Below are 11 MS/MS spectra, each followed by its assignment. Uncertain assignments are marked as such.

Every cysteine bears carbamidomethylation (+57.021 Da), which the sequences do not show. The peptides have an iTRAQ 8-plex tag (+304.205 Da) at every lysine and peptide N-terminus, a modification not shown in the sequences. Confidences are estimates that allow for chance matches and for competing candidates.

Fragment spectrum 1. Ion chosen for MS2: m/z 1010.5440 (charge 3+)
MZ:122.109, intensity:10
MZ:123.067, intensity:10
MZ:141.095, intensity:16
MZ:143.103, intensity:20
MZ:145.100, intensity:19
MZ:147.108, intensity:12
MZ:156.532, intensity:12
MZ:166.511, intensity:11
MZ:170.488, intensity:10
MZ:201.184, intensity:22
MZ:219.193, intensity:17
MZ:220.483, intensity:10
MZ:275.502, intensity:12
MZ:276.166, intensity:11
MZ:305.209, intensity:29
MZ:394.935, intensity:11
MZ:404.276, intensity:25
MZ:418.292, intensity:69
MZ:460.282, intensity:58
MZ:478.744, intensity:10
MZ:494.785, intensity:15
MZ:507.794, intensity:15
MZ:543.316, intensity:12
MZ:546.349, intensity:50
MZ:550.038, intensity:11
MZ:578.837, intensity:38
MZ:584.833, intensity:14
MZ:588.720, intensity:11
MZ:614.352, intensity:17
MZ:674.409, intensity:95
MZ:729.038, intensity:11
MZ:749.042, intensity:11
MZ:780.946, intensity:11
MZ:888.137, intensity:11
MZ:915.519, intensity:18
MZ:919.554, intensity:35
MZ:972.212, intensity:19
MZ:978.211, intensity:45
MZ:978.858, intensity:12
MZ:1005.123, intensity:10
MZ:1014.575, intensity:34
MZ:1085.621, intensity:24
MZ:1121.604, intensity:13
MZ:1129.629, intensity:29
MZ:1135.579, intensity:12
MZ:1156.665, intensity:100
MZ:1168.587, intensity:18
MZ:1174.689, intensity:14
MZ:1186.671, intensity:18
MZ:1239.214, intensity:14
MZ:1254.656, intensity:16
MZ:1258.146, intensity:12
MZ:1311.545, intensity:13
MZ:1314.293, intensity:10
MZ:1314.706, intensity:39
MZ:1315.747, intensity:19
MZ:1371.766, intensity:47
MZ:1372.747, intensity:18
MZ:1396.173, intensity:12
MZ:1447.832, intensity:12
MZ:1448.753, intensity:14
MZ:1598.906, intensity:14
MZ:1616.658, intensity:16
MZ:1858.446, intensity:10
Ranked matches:
  IQQPSGVATFNLGSAPAS[+79.9663]PKNTR	almost certain
Formula: C115[13C]14H214N37[15N]2O42P; Taxon: Phaeodactylum tricornutum; Order not fixed by the main ion series: P4-G6, F10-A15, P16-S18, P19-N21, T22-R23
Interpreted peaks: y2 = 276.166, y5 = 919.554, y5²⁺ = 460.282, y8 = 1254.656, b1 = 418.292, b2 = 546.349, b3 = 674.409, b6 = 915.519, b7 = 1014.575, b8 = 1085.621, b9 = 1186.671, y6-H3PO4²⁺ = 494.785, y8-H3PO4 = 1156.665, y8-H3PO4²⁺ = 578.837, y9-H3PO4²⁺ = 614.352, y11-H3PO4 = 1371.766, y13-H3PO4 = 1598.906, y20-H3PO4²⁺ = 1129.629, b10-H2O = 1315.747, tag ion = 305.209

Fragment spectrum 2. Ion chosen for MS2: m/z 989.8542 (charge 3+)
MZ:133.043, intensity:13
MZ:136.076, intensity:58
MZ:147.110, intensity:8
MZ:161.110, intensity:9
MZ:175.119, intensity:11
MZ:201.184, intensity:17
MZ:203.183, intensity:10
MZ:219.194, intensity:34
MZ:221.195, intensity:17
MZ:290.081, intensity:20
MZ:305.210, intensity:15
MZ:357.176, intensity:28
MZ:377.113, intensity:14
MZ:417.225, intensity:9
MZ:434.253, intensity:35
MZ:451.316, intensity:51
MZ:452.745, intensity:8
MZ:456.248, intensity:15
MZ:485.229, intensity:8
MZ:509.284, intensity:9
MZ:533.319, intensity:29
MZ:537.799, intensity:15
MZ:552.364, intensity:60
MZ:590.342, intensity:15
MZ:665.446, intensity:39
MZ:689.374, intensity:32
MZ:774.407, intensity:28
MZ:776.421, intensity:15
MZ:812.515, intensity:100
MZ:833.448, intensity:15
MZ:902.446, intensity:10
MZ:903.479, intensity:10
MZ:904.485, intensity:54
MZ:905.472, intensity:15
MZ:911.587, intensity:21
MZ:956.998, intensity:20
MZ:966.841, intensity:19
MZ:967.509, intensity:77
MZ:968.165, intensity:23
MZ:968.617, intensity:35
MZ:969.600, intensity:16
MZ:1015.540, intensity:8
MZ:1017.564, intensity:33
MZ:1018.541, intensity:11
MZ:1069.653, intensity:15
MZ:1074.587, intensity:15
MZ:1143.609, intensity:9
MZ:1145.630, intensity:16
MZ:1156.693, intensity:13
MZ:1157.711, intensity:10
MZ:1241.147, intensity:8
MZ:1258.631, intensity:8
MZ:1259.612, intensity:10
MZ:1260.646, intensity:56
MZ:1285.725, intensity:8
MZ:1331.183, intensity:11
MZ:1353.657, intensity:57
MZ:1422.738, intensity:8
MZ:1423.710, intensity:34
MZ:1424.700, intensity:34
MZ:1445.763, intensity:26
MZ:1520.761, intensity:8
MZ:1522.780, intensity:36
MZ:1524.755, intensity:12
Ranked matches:
  EVGWGALGADYVCESTGVFLTK	almost certain
Formula: C120[13C]14H207N31[15N]2O40S; Taxon: Phaeodactylum tricornutum; Order not fixed by the main ion series: none
Interpreted peaks: y1 = 451.316, y2 = 552.364, y3 = 665.446, y4 = 812.515, y5 = 911.587, y6 = 968.617, y7 = 1069.653, y8 = 1156.693, y9 = 1285.725, y10 = 1445.763, b1 = 434.253, b2 = 533.319, b3 = 590.342, b4 = 776.421, b5 = 833.448, b6 = 904.485, b7 = 1017.564, b8 = 1074.587, b9 = 1145.630, b10 = 1260.646, b11 = 1423.710, b12 = 1522.780, y21-H2O²⁺ = 1258.631, internal CE = 290.081, internal LGAD = 357.176, internal CES = 377.113, immonium C(cam) = 133.043, immonium Y = 136.076, tag ion = 305.210

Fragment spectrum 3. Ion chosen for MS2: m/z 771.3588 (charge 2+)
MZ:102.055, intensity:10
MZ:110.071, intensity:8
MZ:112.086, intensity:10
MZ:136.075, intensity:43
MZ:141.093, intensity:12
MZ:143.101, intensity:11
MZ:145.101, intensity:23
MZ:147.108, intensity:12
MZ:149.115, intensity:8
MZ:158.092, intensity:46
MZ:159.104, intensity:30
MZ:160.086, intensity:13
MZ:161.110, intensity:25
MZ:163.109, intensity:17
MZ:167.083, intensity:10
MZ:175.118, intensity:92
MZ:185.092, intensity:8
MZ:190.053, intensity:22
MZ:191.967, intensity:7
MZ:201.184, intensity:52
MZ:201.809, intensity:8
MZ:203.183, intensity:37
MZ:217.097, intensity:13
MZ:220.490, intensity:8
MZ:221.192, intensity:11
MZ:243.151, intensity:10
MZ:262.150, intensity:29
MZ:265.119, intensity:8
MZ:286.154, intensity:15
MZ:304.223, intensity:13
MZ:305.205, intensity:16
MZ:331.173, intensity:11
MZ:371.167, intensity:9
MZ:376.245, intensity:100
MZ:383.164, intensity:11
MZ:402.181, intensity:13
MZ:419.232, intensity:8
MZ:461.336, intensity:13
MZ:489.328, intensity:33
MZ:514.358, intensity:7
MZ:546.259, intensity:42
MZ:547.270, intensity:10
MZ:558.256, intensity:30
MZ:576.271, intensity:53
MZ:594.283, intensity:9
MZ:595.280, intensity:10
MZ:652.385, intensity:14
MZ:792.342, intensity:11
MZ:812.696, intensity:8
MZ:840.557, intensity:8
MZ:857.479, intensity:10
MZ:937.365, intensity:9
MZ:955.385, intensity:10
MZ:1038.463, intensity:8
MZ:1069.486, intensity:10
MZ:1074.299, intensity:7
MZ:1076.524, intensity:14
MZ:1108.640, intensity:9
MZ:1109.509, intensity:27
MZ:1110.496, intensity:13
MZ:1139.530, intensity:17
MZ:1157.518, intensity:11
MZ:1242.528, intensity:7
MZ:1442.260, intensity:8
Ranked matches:
  ALYTDSASS[+79.9663]SR	about even
  ALYTDS[+79.9663]ASSSR	less likely
  ALYTDSAS[+79.9663]SSR	less likely
The doubt is over which residue is modified.
Taxon: Phaeodactylum tricornutum
Interpreted peaks under the best match: y1 = 175.118, y2 = 262.150, b1 = 376.245, b2 = 489.328, b3 = 652.385, y1-NH3 = 158.092, y3-H3PO4 = 331.173, y6-H3PO4 = 576.271, y8-H3PO4 = 792.342, y9-H3PO4 = 955.385, a2 = 461.336, immonium R-NH3 = 112.086, immonium Y = 136.075

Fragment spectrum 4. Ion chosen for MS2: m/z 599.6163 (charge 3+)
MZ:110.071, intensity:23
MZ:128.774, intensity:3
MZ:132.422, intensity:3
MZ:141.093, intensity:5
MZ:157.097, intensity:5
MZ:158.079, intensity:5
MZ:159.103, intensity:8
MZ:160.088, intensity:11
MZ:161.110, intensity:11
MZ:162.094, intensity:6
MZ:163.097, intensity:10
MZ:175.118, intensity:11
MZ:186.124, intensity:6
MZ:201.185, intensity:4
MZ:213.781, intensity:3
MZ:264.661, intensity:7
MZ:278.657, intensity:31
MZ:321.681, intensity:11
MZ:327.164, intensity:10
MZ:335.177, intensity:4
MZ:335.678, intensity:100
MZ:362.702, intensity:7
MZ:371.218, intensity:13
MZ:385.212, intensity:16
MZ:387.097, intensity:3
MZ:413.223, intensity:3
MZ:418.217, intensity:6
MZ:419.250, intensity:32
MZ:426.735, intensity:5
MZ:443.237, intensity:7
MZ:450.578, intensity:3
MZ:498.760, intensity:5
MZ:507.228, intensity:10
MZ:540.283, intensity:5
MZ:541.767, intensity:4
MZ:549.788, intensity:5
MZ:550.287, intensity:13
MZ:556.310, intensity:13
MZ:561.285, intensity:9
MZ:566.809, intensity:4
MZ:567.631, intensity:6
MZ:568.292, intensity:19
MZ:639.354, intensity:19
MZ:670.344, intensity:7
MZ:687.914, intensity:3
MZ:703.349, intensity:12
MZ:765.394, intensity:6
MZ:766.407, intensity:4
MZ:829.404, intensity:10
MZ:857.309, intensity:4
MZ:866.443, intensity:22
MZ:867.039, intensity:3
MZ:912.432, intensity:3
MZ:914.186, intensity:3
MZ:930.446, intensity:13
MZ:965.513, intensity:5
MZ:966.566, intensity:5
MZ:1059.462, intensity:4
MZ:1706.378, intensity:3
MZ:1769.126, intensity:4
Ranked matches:
  NHNVTGS[+79.9663]PVAM[+15.9949]NR	highly likely
  NHNVT[+79.9663]GSPVAM[+15.9949]NR	less likely
The doubt is over which residue is modified.
Formula: C63[13C]7H118N24[15N]O26PS; Taxon: Phaeodactylum tricornutum; Order not fixed by the main ion series: T5-S7, P8-V9, A10-N12
Interpreted peaks under the best match: y1 = 175.118, y4 = 507.228, y6 = 703.349, b1 = 419.250, b2 = 556.310, b2²⁺ = 278.657, b3 = 670.344, b3²⁺ = 335.678, b4²⁺ = 385.212, y6-CH4SO = 639.354, b3-NH3²⁺ = 327.164, b7-H3PO4²⁺ = 498.760, immonium H = 110.071

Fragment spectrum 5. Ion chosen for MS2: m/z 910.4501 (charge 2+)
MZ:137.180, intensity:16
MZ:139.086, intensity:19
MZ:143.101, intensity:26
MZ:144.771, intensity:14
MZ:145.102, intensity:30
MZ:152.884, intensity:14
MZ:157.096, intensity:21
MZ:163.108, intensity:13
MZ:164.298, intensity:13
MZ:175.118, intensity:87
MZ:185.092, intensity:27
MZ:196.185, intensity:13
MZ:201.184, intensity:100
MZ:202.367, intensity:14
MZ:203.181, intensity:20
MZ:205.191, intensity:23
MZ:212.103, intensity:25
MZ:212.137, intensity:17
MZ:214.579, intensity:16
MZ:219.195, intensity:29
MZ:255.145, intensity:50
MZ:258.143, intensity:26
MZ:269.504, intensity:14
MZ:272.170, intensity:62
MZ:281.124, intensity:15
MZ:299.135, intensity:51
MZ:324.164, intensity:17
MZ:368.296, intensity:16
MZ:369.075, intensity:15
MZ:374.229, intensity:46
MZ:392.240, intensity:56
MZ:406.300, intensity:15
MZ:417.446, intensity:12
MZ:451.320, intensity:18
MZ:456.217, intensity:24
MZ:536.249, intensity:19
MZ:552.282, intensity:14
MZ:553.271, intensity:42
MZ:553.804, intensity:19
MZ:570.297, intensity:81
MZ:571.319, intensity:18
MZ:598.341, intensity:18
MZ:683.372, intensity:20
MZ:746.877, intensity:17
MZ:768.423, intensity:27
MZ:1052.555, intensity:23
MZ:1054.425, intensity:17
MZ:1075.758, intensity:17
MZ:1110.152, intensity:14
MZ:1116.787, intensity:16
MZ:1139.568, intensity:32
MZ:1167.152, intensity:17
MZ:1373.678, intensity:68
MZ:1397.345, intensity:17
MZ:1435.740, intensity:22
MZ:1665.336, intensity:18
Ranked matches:
  SFSAAT[+79.9663]TSLPNSPR	less likely
  SFSAATTS[+79.9663]LPNSPR	less likely
  SFSAATT[+79.9663]SLPNSPR	less likely
  SFS[+79.9663]AATTSLPNSPR	less likely
The doubt is over which residue is modified.
Taxon: Phaeodactylum tricornutum
Interpreted peaks under the best match: y1 = 175.118, y2 = 272.170, y5 = 570.297, y6 = 683.372, b1 = 392.240, b5 = 768.423, y2-NH3 = 255.145, y4-NH3 = 456.217, y5-H2O = 552.282, y5-NH3 = 553.271, a3 = 598.341, internal PNS-H2O = 281.124, internal PNS = 299.135

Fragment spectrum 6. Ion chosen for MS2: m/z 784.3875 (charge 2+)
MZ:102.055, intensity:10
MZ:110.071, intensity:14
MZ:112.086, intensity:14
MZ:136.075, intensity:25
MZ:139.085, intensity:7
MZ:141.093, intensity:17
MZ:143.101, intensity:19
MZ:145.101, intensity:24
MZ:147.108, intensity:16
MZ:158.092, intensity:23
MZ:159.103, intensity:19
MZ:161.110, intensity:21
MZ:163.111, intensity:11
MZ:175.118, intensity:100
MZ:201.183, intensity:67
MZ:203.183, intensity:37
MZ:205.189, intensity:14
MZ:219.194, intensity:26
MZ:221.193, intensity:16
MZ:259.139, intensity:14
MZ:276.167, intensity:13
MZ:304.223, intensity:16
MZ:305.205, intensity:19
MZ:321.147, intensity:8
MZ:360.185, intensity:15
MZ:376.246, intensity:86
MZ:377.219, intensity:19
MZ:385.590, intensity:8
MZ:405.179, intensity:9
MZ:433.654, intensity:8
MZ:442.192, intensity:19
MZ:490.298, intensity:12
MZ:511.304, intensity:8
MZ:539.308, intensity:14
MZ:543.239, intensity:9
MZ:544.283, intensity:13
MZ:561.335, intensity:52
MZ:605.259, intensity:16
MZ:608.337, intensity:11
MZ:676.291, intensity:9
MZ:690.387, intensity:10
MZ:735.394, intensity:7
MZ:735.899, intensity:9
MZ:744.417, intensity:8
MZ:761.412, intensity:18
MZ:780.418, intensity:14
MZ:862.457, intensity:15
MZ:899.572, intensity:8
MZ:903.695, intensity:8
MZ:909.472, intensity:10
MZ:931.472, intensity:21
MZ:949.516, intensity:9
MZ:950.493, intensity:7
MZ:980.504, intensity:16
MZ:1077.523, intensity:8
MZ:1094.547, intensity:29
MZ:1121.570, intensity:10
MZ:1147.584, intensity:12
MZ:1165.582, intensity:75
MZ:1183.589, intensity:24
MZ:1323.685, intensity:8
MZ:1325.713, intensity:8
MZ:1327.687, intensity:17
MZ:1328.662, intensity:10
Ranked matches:
  AYS[+79.9663]TAEAITTR	highly likely
Formula: C57[13C]7H107N17[15N]O25P; Taxon: Phaeodactylum tricornutum; Order not fixed by the main ion series: none
Interpreted peaks: y1 = 175.118, y2 = 276.167, y3 = 377.219, y4 = 490.298, y5 = 561.335, y6 = 690.387, y7 = 761.412, y8 = 862.457, b1 = 376.246, b2 = 539.308, y1-NH3 = 158.092, y2-NH3 = 259.139, y3-NH3 = 360.185, y9-H3PO4 = 931.472, y10-H3PO4 = 1094.547, b3-H3PO4 = 608.337, b5-H3PO4 = 780.418, b6-H3PO4 = 909.472, b7-H3PO4 = 980.504, precursor-H3PO4²⁺ = 735.394, immonium E = 102.055, immonium R-NH3 = 112.086, immonium Y = 136.075, precursor-H3PO4²⁺+i = 735.899

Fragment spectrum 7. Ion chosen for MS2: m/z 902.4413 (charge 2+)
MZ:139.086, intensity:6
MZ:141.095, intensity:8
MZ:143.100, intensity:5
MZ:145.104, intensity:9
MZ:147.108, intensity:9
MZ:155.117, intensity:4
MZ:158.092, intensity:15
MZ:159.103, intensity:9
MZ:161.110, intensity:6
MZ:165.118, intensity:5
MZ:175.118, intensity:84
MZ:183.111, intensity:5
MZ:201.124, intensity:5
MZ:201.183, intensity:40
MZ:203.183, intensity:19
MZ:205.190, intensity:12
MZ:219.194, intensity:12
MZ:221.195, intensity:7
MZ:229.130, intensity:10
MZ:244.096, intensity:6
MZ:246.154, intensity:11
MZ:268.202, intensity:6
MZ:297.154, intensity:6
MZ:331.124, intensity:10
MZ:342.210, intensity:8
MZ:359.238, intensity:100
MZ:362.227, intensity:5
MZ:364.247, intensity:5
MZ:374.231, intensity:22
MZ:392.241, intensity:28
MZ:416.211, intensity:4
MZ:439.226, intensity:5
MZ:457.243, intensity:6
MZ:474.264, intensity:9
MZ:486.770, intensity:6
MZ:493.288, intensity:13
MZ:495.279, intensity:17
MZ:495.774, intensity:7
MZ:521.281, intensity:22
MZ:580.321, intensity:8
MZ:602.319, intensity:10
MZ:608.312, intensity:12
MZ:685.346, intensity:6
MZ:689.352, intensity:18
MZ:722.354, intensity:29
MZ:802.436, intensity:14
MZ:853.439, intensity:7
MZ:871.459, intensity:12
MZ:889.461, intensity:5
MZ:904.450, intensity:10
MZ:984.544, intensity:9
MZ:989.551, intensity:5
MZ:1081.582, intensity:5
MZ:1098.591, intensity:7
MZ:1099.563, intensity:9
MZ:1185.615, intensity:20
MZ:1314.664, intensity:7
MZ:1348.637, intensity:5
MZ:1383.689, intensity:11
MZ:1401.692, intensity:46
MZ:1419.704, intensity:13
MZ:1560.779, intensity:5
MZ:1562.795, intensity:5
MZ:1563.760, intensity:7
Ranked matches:
  SESNLS[+79.9663]ISGADLAR	almost certain
Formula: C64[13C]7H123N21[15N]O30P; Taxon: Phaeodactylum tricornutum; Order not fixed by the main ion series: L5-S6, G9-A10
Interpreted peaks: y1 = 175.118, y2 = 246.154, y3 = 359.238, y4 = 474.264, y6 = 602.319, y7 = 689.352, y8 = 802.436, b1 = 392.241, b2 = 521.281, b3 = 608.312, b4 = 722.354, y1-NH3 = 158.092, y2-NH3 = 229.130, y3-NH3 = 342.210, y4-NH3 = 457.243, y9-H3PO4 = 871.459, y10-H3PO4 = 984.544, y11-H3PO4 = 1098.591, y12-H3PO4 = 1185.615, y13-H3PO4 = 1314.664, b6-H3PO4 = 904.450, a1 = 364.247, a2 = 493.288, a3 = 580.321, precursor-H3PO4²⁺ = 853.439, internal ESN = 331.124

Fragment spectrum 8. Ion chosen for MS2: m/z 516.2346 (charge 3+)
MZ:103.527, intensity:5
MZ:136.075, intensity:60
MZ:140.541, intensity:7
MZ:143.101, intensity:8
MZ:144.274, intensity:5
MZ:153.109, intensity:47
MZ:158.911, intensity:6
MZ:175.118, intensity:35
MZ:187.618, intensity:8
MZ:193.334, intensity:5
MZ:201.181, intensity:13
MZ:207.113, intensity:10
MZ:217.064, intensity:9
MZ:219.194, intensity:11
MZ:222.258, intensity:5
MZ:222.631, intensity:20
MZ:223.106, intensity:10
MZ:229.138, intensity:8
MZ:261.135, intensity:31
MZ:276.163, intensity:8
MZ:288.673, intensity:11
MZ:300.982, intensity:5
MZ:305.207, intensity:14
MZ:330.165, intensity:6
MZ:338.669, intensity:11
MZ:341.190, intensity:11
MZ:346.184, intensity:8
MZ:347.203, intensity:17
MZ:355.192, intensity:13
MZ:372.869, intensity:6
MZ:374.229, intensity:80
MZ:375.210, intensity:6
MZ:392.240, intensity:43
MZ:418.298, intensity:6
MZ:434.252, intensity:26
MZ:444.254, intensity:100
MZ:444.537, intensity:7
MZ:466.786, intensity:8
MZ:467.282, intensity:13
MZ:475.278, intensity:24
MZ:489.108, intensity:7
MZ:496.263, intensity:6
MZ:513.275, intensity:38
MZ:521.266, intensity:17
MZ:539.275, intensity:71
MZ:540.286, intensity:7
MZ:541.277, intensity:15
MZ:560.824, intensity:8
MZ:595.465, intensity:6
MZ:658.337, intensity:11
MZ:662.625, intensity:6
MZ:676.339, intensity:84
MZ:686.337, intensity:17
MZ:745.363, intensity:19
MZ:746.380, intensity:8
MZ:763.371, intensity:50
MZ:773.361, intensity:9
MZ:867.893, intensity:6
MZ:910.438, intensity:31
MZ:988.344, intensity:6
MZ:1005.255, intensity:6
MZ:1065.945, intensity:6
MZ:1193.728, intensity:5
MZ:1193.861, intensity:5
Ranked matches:
  SM[+15.9949]FSYS[+79.9663]PATR	almost certain
Formula: C57[13C]7H100N16[15N]O23PS; Taxon: Phaeodactylum tricornutum; Order not fixed by the main ion series: Y5-S6
Interpreted peaks: y1 = 175.118, y2 = 276.163, y3 = 347.203, y4 = 444.254, y4²⁺ = 222.631, b1 = 392.240, b2 = 539.275, b3 = 686.337, b4 = 773.361, y5-H3PO4 = 513.275, y6-H3PO4 = 676.339, y6-H3PO4²⁺ = 338.669, y7-H3PO4 = 763.371, y8-H3PO4 = 910.438, b2-CH4SO = 475.278, b2-H2O = 521.266, a3 = 658.337, immonium Y = 136.075

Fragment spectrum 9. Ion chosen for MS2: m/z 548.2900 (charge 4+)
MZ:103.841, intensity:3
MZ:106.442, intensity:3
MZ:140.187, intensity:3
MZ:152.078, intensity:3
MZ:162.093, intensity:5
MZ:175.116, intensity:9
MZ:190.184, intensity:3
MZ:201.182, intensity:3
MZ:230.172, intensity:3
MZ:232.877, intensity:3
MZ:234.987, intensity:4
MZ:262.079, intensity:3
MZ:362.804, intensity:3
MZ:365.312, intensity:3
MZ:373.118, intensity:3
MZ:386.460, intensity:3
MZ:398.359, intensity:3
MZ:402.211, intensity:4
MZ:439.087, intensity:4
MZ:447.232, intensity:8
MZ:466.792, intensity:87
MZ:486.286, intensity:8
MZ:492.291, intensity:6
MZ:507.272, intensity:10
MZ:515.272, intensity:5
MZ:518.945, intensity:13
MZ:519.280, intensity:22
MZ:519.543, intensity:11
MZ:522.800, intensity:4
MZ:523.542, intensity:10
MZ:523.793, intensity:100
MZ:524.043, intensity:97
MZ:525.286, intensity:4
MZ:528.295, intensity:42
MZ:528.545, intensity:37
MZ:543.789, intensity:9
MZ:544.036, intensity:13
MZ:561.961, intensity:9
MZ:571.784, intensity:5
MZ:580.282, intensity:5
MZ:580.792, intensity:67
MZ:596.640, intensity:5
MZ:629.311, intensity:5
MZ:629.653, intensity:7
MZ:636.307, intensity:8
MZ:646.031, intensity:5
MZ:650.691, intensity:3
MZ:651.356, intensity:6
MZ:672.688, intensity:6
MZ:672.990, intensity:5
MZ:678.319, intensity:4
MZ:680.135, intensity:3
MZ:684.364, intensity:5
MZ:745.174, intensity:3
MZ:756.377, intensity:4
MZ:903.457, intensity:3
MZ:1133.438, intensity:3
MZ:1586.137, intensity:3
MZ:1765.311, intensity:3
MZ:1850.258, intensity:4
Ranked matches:
  SDETRPST[+79.9663]PKVER	more likely than not
  SDETRPS[+79.9663]TPKVER	less likely
The doubt is over which residue is modified.
Taxon: Phaeodactylum tricornutum
Interpreted peaks under the best match: y1 = 175.116, y5²⁺ = 466.792, y10³⁺ = 518.945, y11³⁺ = 561.961, b2 = 507.272, b3 = 636.307, b5²⁺ = 447.232, b9²⁺ = 678.319, b10³⁺ = 596.640, b11³⁺ = 629.653, b12³⁺ = 672.688, b8-H3PO4²⁺ = 580.792, b9-H3PO4²⁺ = 629.311, precursor-H3PO4⁴⁺ = 523.793, precursor-H2O⁴⁺ = 543.789, precursor-NH3⁴⁺ = 544.036, y10³⁺+i = 519.280, precursor-H3PO4⁴⁺+i = 524.043

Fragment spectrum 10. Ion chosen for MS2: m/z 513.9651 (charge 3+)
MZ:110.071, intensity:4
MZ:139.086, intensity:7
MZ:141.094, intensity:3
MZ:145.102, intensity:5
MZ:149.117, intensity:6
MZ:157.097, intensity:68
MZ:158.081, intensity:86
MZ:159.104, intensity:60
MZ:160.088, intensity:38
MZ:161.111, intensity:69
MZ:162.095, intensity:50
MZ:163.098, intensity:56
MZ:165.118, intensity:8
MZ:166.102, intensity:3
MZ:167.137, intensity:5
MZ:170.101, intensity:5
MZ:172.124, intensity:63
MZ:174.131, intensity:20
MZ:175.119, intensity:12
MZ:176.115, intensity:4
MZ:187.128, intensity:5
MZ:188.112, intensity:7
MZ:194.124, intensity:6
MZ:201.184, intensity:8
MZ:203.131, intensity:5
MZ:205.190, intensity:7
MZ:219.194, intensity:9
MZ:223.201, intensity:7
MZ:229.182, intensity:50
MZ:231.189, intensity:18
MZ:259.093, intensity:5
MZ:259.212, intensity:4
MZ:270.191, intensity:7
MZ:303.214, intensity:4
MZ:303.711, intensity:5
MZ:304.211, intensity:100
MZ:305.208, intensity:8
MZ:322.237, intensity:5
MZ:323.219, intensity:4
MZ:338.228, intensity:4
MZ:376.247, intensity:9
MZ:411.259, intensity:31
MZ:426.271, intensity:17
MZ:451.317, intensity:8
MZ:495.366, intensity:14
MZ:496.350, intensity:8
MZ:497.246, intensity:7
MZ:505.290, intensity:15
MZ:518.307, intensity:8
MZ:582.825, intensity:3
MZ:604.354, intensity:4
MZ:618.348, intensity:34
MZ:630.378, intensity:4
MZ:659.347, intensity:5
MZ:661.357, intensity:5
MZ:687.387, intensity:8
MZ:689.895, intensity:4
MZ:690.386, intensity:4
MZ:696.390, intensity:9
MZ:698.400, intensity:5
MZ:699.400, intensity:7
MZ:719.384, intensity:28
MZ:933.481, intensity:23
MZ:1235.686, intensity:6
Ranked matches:
  AEVDVDKR	almost certain
Formula: C52[13C]14H114N18[15N]2O21; Taxon: Phaeodactylum tricornutum; Order not fixed by the main ion series: V5-D6
Interpreted peaks: y1 = 175.119, y2²⁺ = 304.211, y4²⁺ = 411.259, y6²⁺ = 518.307, y7²⁺ = 582.825, b1 = 376.247, b2 = 505.290, b3 = 604.354, b4 = 719.384, b6 = 933.481

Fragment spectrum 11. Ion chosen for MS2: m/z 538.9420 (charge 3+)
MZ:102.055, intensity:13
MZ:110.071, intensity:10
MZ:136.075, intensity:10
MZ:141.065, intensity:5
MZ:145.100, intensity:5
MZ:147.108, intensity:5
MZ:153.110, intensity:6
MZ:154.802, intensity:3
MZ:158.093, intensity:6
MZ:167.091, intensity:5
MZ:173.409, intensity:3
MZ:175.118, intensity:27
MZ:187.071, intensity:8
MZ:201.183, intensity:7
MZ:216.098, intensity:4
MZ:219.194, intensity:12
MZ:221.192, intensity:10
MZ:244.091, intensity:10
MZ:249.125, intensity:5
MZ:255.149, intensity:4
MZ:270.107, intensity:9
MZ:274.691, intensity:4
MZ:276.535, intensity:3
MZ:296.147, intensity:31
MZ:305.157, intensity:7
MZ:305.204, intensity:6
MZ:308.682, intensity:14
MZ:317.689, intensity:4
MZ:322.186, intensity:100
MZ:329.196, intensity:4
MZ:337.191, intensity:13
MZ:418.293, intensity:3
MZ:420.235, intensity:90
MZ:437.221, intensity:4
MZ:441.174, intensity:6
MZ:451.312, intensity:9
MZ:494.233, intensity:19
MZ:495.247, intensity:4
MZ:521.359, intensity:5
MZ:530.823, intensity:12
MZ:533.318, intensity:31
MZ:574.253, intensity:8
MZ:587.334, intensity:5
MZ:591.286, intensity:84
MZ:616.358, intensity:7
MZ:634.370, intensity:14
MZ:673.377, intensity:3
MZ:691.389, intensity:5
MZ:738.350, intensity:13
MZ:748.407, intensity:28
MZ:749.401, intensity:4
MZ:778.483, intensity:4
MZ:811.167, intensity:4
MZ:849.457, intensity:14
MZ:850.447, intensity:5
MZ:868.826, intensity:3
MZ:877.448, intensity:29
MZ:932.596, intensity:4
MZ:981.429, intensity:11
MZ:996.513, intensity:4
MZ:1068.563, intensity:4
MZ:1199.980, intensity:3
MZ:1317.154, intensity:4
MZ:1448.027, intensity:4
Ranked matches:
  DITGGEFPGDFR	almost certain
Formula: C65[13C]7H107N18[15N]O23; Order not fixed by the main ion series: none
Interpreted peaks: y1 = 175.118, y2 = 322.186, y3 = 437.221, y4 = 494.233, y5 = 591.286, y5²⁺ = 296.147, y6 = 738.350, y9 = 981.429, b1 = 420.235, b2 = 533.318, b3 = 634.370, b4 = 691.389, b5 = 748.407, b6 = 877.448, y1-NH3 = 158.093, y2-NH3 = 305.157, y5-NH3 = 574.253, b3-H2O = 616.358, b4-H2O = 673.377, a6 = 849.457, internal GE = 187.071, internal TGG = 216.098, internal GGE = 244.091, internal PGD = 270.107, immonium E = 102.055

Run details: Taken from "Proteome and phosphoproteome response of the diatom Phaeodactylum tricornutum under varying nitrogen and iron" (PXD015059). The sample was prepared from Phaeodactylum tricornutum. Proteins were proteolysed with trypsin. Data were collected on LTQ Orbitrap Velos.